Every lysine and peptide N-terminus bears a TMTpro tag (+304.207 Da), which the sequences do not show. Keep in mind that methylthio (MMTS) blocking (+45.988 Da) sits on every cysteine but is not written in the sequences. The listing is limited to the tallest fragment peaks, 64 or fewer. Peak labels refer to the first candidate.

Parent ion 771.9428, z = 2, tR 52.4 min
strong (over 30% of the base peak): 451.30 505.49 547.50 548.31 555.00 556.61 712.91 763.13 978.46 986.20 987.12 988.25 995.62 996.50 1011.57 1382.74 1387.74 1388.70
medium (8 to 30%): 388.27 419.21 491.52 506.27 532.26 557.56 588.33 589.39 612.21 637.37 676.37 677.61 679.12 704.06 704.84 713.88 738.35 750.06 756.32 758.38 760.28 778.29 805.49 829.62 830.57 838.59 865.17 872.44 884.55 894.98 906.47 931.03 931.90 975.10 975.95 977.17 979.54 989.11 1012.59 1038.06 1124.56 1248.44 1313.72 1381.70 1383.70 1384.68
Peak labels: 419.21 (b1); 451.30 (y1); 532.26 (b2); 637.37 (y2); 676.37 (b4); 738.35 (y3); 763.13 (precursor-H2O 2+); 805.49 (b5); 906.47 (b6); 1011.57 (y6); 1012.59 (y6 isotope); 1124.56 (y7)
Match: NIGSETWK
Probability correct: 0.90
Also possible: none
PTMs: only the fixed ones | Formula: C57[13C]14H113N13[15N]4O20 | Calculated mass: 1541.8699 Da | Precursor error: +0.8 ppm | Backbone bonds with an ion: 6 of 7 | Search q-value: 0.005

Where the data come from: The sample comes from Homo sapiens. The sample: strain: neuroblastoma cell line expressing inducible ALK-BirA*; material: cells; extract: streptavidin pull-down of biotinylated proteins. Protein cleavage by trypsin. Precursors were fragmented using CID; instrument: Orbitrap Fusion Lumos. Fragment tolerance: 0.5 m/z.